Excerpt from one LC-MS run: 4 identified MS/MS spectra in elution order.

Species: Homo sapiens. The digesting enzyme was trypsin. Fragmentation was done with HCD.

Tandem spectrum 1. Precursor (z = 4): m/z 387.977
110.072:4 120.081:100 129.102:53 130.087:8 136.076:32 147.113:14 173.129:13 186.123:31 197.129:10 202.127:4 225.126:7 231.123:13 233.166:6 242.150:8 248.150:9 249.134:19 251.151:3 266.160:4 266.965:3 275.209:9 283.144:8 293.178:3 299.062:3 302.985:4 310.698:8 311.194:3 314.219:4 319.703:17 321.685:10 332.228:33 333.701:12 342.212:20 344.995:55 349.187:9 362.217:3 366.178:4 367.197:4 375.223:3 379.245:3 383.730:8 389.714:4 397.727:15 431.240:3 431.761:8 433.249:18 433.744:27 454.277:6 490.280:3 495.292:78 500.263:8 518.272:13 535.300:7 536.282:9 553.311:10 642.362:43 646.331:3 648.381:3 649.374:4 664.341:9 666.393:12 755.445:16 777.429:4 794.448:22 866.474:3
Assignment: KHLSSLQLFYGKK
Match confidence: near certain
Source protein: Sodium channel modifier 1 (SCNM1, Q9BWG6)
Protein's organism: Homo sapiens
Fragment assignments: imm(H) = 110.072, imm(F) = 120.081, y1-H2O = 129.102, y1-NH3 = 130.087, imm(Y) = 136.076, y1 = 147.113, internal-GK = 186.123, b4-NH3 2+ = 225.126, internal-LQ = 242.150, y4 2+ = 248.150, b2-NH3 = 249.134, internal-HL = 251.151, b2 = 266.160, y2 = 275.209, y3-H2O = 314.219, y5 2+ = 321.685, y3 = 332.228, b6 2+ = 333.701, internal-YGK = 349.187, b3-NH3 = 362.217, b3 = 379.245, b7 2+ = 397.727, y7-NH3 2+ = 433.744, b8 2+ = 454.277, y8-NH3 2+ = 490.280, y4 = 495.292, b5-H2O = 535.300, b5-NH3 = 536.282, b5 = 553.311, y5 = 642.362, b6-H2O = 648.381, b6-NH3 = 649.374, b6 = 666.393, y6 = 755.445, b7-NH3 = 777.429, b7 = 794.448, y7-NH3 = 866.474

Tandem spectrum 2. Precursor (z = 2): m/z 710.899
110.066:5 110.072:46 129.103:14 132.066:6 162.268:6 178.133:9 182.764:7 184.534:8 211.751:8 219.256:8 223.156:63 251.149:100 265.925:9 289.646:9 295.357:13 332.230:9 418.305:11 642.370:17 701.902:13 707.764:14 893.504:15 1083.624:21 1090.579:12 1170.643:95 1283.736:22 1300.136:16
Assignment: HLSSLQLFYGKK
Match confidence: very likely
Source protein: Sodium channel modifier 1 (SCNM1, Q9BWG6)
Protein's organism: Homo sapiens
Fragment assignments: imm(H) = 110.072, y1-H2O = 129.103, a2 = 223.156, b2 = 251.149, y3 = 332.230, y5 = 642.370, p-H2O 2+ = 701.902, y9 = 1083.624, y10 = 1170.643, y11 = 1283.736

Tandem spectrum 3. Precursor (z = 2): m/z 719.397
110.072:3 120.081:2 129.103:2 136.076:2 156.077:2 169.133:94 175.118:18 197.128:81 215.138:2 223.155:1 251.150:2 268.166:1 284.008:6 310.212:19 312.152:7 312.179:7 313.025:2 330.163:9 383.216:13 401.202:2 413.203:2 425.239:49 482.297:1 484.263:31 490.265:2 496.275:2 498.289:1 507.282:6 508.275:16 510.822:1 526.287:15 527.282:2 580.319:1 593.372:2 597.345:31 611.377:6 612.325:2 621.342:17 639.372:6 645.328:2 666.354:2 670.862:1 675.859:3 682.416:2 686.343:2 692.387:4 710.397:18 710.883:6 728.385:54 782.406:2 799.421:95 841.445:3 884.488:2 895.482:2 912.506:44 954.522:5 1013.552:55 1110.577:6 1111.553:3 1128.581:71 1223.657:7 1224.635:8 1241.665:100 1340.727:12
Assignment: PVLDTLAMLTAHR
Match confidence: near certain
Source protein: Sodium channel modifier 1 (SCNM1, Q9BWG6)
Protein's organism: Homo sapiens
Fragment assignments: imm(H) = 110.072, a2 = 169.133, y1 = 175.118, b2 = 197.128, internal-TL = 215.138, b3 = 310.212, internal-LDT-H2O = 312.152, y2 = 312.179, internal-LDT = 330.163, y3 = 383.216, internal-DTLA = 401.202, b4 = 425.239, y4 = 484.263, a5 = 498.289, y9 2+ = 507.282, b5-H2O = 508.275, b5 = 526.287, y5-NH3 = 580.319, y5 = 597.345, a6 = 611.377, y11-H2O 2+ = 612.325, y11 2+ = 621.342, b6 = 639.372, y12 2+ = 670.862, a7 = 682.416, b7-H2O = 692.387, b7 = 710.397, p-NH3 2+ = 710.883, y6 = 728.385, y7-NH3 = 782.406, y7 = 799.421, b8 = 841.445, y8-NH3 = 895.482, y8 = 912.506, b9 = 954.522, y9 = 1013.552, y10-H2O = 1110.577, y10-NH3 = 1111.553, y10 = 1128.581, y11-H2O = 1223.657, y11-NH3 = 1224.635, y11 = 1241.665, y12 = 1340.727

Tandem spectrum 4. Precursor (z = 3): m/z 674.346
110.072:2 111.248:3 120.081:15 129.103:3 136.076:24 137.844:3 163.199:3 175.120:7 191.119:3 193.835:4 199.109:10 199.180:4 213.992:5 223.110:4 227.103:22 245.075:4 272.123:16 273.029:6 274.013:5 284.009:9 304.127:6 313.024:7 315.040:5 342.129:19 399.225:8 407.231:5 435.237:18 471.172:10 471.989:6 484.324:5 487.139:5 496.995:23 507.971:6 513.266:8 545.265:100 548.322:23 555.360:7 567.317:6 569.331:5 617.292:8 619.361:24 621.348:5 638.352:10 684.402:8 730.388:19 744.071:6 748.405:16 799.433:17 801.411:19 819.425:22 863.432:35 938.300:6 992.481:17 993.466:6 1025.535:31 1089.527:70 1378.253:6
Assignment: VGDLLASYIPEDEALM(+15.99)LR
Match confidence: near certain
Source protein: Sodium channel modifier 1 (SCNM1, Q9BWG6)
Protein's organism: Homo sapiens
Fragment assignments: a2 = 129.103, imm(Y) = 136.076, y1 = 175.120, internal-PE-CO = 199.109, internal-PE = 227.103, b3 = 272.123, internal-PED = 342.129, internal-GDLL = 399.225, y3 = 435.237, internal-PEDE = 471.172, y4-CH4SO = 484.324, y9-CH4SO 2+ = 513.266, y9 2+ = 545.265, y4 = 548.322, y5-CH4SO = 555.360, b6 = 569.331, y5 = 619.361, b7-H2O = 638.352, y6-CH4SO = 684.402, y6-H2O = 730.388, y6 = 748.405, y7-CH4SO = 799.433, b8-H2O = 801.411, b8 = 819.425, y7 = 863.432, y8 = 992.481, y9-CH4SO = 1025.535, y9 = 1089.527